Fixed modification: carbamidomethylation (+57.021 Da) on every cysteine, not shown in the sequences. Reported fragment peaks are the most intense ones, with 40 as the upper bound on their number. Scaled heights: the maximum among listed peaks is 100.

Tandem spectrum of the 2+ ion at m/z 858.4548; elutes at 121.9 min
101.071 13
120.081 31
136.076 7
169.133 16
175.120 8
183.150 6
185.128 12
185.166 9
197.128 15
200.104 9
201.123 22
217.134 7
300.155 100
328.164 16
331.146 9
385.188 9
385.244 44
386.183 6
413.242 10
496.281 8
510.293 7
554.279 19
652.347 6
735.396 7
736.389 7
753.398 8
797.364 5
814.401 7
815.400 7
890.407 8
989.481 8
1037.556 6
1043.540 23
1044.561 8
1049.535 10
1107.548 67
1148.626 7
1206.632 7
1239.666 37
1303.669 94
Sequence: LADIPVPIDM[Oxidation]VDVFR (prob. 90%)
Formula: C78H126N18O23S
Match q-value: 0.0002
Neutral mass: 1714.895 Da
Annotated peaks: {"120.08": "imm(F)", "169.13": "int. PV-CO", "175.12": "y1+", "185.13": "b2+", "197.13": "int. PV", "300.16": "b3+", "385.24": "a4+", "413.24": "b4+", "510.29": "b5+", "554.28": "y9++", "652.35": "y11++", "1107.55": "y9+", "1206.63": "y10+", "1303.67": "y11+"}

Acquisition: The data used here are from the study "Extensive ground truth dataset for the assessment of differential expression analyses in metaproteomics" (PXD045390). Protease used: trypsin. The fragmentation method was HCD, and the measurements were made on Orbitrap Exploris 480.